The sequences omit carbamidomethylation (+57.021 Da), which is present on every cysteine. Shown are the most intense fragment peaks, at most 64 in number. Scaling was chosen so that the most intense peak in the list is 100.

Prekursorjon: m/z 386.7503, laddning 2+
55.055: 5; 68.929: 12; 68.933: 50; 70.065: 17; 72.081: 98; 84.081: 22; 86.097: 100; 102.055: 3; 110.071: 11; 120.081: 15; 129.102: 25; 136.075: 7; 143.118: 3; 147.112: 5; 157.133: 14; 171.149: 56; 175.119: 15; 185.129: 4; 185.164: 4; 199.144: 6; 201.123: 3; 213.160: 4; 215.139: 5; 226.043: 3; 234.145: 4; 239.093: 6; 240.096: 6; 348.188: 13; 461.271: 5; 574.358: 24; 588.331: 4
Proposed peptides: {"VVILNSK": "very high, 99%"}
PTMs: none | Mass error: +0.8 ppm | Matched intensity: 66% | Bonds covered: 5 of 6 | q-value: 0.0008 | Protein match: Enoyl-CoA hydratase, mitochondrial (ech-5, O45106) | Taxon: Caenorhabditis elegans | Measured neutral mass: 771.486 Da | Order not fixed by the main ion series: none
Ion assignments: {"147.112": "y1", "234.145": "y2", "348.188": "y3", "461.271": "y4", "574.358": "y5", "199.144": "b2", "129.102": "y1-H2O", "171.149": "a2", "185.164": "int VI-CO", "213.160": "int VI", "72.081": "imm. V", "84.081": "imm. K-NH3", "86.097": "imm. L/I"}

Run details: Biological source: Caenorhabditis elegans. Experimental condition: material: whole animals, neuronal proteins labelled by TurboID; genotype: pkc-1(nj3) loss of function; pan-neuronal TurboID; time: young adult; extract: streptavidin-enriched proteins, total peptides. The proteins had been digested by trypsin. Precursors were fragmented using HCD; instrument: Q Exactive HF.